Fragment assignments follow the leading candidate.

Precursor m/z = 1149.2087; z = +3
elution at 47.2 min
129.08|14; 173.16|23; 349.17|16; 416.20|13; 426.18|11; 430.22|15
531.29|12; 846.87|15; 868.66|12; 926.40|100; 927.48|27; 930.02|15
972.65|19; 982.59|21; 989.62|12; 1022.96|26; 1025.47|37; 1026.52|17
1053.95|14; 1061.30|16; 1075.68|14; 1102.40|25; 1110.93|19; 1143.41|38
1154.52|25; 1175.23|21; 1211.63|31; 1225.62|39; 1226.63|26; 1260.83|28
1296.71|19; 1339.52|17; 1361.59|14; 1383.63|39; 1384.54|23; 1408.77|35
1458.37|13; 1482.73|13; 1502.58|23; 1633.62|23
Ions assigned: 129.08 y1-H2O | 173.16 a2 | 349.17 y3 | 416.20 a5 | 426.18 b5-H2O | 531.29 b6 | 926.40 y9 | 927.48 y9 M+1 | 930.02 b17-H2O++ | 972.65 y19++ or y27+++ | 982.59 b18++ | 1022.96 b19-H2O++ | 1025.47 y10 | 1026.52 y10 M+1 | 1053.95 y20++ | 1075.68 b20++ | 1110.93 b21++ or y21++ | 1143.41 p-H2O+++ | 1154.52 y11 | 1175.23 y22++ | 1225.62 y12 | 1226.63 y12 M+1 | 1260.83 b24++ | 1296.71 y13 | 1339.52 b13 | 1383.63 y14 | 1384.54 y14 M+1 | 1408.77 y26++ | 1458.37 y27++ | 1482.73 y15 | 1502.58 b14 | 1633.62 b15
Best match: SLDGASVSENHEIYMKDSVSAAEVGTGQYATTK
Probability correct: 99%
PTMs: none | Calculated mass: 3444.5991 Da | Precursor error: +1.5 ppm | Explained intensity: 85% | Bonds covered: 14 of 32 | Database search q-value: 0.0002 | Neutral mass: 3444.604 Da | Order not fixed by the main ion series: S1-S6, S8-H11, E12-I13, K16-S18, G25-A30, T31-K33

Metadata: Sample from Mus musculus. Sample details: strain: Swiss; material: brain synaptic membrane fraction; time: postnatal day 15; extract: co-immunoprecipitation, on-bead tryptic digest. Protease: trypsin. Note that the data were acquired on Orbitrap Fusion with HCD fragmentation. Fragment masses are of low resolution, good to about 0.5 m/z.